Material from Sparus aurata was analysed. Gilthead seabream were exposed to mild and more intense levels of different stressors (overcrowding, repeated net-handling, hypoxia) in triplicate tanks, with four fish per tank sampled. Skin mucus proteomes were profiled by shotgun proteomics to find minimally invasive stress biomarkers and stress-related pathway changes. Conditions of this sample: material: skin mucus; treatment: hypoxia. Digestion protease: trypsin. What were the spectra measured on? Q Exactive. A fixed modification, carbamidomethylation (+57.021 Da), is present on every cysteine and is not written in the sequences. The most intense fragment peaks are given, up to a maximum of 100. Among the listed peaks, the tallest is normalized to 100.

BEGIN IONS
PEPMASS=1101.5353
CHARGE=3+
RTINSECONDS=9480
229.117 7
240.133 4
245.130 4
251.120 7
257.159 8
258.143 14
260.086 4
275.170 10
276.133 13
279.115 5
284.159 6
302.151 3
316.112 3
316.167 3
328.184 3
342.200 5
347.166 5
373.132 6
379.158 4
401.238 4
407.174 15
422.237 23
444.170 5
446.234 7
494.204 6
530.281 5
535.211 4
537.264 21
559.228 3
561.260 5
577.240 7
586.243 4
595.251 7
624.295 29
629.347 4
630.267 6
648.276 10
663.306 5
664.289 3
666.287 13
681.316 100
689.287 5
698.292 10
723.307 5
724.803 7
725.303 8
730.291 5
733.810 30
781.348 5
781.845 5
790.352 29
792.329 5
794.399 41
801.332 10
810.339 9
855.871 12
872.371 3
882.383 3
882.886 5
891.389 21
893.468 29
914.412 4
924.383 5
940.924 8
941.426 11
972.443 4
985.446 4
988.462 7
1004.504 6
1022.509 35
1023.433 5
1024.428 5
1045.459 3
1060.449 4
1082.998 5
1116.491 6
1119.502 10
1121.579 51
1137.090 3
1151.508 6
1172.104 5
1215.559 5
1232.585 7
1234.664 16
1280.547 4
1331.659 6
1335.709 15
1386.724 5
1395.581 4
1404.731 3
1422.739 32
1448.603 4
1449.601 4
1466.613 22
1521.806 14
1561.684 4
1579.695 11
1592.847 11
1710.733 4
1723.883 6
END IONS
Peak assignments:
* 275.170 = y2
* 422.237 = y3
* 537.264 = y4
* 624.295 = y5
* 681.316 = y6
* 794.399 = y7
* 893.468 = y8
* 1022.509 = y9
* 1121.579 = y10
* 1234.664 = y11
* 1335.709 = y12
* 1422.739 = y13
* 1521.806 = y14
* 1592.847 = y15
* 1723.883 = y16
* 279.115 = b2
* 407.174 = b3
* 494.204 = b4
* 595.251 = b5
* 666.287 = b6
* 723.307 = b7
* 810.339 = b8
* 924.383 = b10
* 1151.508 = b12
* 1280.547 = b13
* 1395.581 = b14
* 1466.613 = b15
* 1579.695 = b16
* 1710.733 = b17
* 257.159 = y2-H2O
* 258.143 = y2-NH3
* 663.306 = y6-H2O
* 664.289 = y6-NH3
* 1004.504 = y9-H2O
* 1404.731 = y13-H2O
* 577.240 = b5-H2O
* 648.276 = b6-H2O
* 792.329 = b8-H2O
* 1448.603 = b15-H2O
* 1561.684 = b16-H2O
* 251.120 = a2
* 229.117 = VE internal
* 245.130 = LM internal
* 260.086 = GSD internal
* 276.133 = FQ internal
* 302.151 = MAV internal
* 316.112 = EDA internal
* 316.167 = ALM internal
* 328.184 = VEV internal
* 342.200 = LVE internal
* 373.132 = QED internal
* 401.238 = VSTL internal
* 444.170 = QEDA internal
* 1449.601 = b15-H2O 13C
Top candidate: MFQSTAGSGGVQEDALMAVSTLVEVLGSDFQK (confidence 99%)
Modified residues: none; Molecular formula: C142H228N36O50S2; Calculated monoisotopic mass: 3301.5846 Da; Precursor mass error: -0.2 ppm; Intensity explained: 68%; Source protein: Karyopherin (importin) beta 1 (KPNB1, A0A671W630); Measured neutral mass: 3301.584 Da; Residues the ladder does not order: M1-F2, V11-Q12, Q31-K32